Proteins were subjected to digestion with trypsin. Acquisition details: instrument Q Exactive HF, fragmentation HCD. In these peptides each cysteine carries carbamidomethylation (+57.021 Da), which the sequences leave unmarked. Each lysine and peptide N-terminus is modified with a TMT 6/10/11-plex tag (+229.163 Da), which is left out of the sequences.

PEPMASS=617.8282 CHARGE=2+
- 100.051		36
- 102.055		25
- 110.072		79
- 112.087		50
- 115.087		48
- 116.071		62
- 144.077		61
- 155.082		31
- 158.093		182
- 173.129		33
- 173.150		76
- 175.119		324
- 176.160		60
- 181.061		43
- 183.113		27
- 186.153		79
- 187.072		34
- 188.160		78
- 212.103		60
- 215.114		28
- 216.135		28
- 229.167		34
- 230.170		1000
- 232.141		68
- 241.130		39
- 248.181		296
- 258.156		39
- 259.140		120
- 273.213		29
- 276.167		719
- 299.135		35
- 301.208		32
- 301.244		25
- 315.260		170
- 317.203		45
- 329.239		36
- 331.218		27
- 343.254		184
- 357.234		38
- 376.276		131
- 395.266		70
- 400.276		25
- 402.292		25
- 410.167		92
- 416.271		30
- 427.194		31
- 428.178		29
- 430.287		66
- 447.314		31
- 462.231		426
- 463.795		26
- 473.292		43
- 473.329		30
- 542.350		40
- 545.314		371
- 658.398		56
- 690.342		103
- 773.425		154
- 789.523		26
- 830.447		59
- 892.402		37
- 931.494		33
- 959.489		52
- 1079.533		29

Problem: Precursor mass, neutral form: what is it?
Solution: 1233.642 Da, obtained as 2 × (m/z − 1.00728).

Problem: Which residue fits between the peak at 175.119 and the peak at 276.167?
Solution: The interval measures 101.048 and matches threonine (T), residue mass 101.048.

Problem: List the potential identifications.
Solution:
  LSDLDGETR	0.99

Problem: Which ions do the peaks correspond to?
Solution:
- immonium E, 102.055
- immonium R-NH3, 112.087
- y1-NH3, 158.093
- y1, 175.119
- internal-GE, 187.072
- intact tag, 230.170
- y2-H2O, 258.156
- y2-NH3, 259.140
- y2, 276.167
- a1, 315.260
- b1, 343.254
- a2, 402.292
- b2, 430.287
- y4, 462.231
- b3, 545.314
- b4, 658.398
- y6, 690.342
- b5, 773.425
- b6, 830.447
- y8, 892.402
- a7, 931.494
- b7, 959.489

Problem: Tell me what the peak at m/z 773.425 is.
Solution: m/z 773.425: b5, the first 5 residues (LSDLD), charge 1+.

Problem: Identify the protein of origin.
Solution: Nuclear migration protein nudC (EMIHUDRAFT_447450, R1G7C1), residues 221 to 229.

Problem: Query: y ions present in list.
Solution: y1, y2, y4, y6 and y8.